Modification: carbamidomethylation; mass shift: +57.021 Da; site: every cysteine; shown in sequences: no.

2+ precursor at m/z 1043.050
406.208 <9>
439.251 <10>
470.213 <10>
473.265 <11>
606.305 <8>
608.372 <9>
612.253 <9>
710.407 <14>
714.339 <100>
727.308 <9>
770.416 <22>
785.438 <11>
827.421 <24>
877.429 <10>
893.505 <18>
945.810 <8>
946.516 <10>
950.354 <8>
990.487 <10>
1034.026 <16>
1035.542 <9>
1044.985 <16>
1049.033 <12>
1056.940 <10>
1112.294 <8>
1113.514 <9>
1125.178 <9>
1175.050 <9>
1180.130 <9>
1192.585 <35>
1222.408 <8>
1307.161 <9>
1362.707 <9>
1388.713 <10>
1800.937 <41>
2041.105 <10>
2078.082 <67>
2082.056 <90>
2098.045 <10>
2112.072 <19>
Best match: GVQPLLDAVTTYLPSPEER [fairly high]
PTMs: none | Calculated mass: 2084.0790 Da | Explained intensity: 38% | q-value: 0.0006 | From protein: Ribosome-releasing factor 2, mitochondrial (Gfm2, Q8R2Q4) | Location: 337-355
Peak labels:
y6 714.339
y7 +L 827.421
y8 +Y 990.487
y10 +TT 1192.585
y12 +AV 1362.707
y16 1800.937
b6 608.372
b9 +DAV 893.505
p-H2O++ 1034.026
PLLD internal 439.251

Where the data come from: Sample source (organism): Mus musculus. Recorded for this sample: material: sperm from caudal epididymis; time: 8 weeks old; multiplexed genotypes: Tmem232 knockout and wild type. Proteolysis was carried out with trypsin. Spectra from timsTOF Pro. Processing: isotope clusters collapsed and converted to charge 1; other peaks left as measured.